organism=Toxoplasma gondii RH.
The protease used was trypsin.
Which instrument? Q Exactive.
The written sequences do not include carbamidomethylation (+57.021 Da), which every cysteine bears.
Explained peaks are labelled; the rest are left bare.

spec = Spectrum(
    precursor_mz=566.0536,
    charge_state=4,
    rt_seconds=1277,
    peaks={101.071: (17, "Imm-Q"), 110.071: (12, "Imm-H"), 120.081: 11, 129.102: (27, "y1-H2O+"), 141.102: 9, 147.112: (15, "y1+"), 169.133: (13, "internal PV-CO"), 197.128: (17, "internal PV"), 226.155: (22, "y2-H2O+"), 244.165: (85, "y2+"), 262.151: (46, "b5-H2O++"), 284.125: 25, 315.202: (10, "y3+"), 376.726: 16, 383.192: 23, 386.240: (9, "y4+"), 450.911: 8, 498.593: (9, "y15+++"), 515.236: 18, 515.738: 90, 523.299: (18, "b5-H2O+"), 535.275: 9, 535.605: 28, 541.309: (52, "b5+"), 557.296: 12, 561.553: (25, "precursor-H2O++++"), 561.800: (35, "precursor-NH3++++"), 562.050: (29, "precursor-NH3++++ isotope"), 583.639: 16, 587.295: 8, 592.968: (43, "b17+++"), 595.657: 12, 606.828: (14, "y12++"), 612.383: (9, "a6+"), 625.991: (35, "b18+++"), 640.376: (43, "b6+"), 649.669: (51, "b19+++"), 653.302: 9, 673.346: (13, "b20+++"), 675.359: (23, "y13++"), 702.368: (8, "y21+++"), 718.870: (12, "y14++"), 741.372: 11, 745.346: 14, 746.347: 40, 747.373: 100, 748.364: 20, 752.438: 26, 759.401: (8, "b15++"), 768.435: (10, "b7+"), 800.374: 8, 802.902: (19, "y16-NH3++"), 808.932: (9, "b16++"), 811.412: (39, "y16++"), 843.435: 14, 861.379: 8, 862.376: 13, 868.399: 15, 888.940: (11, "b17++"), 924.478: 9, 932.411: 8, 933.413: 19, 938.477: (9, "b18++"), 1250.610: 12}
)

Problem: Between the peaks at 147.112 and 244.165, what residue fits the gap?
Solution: Here the gap is 97.053, a match for proline (P) with its residue mass of 97.053.

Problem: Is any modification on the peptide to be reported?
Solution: Nope.

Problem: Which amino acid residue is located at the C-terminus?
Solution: Lysine, i.e. K.

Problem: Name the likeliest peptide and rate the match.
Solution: RPVSTVQGSHSRPAGVCVAAPK
Certainty: confident

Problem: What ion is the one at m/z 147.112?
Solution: The ion at m/z 147.112 is y1+, corresponding to the last residue (K), charge 1+.

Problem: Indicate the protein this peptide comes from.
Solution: NLI interacting factor family phosphatase (TGVEG_202550, V4YXZ7), residues 1440 to 1461 (shared; other genes: 1).

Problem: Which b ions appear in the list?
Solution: b5, b6, b7, b15, b16, b17, b18, b19 and b20.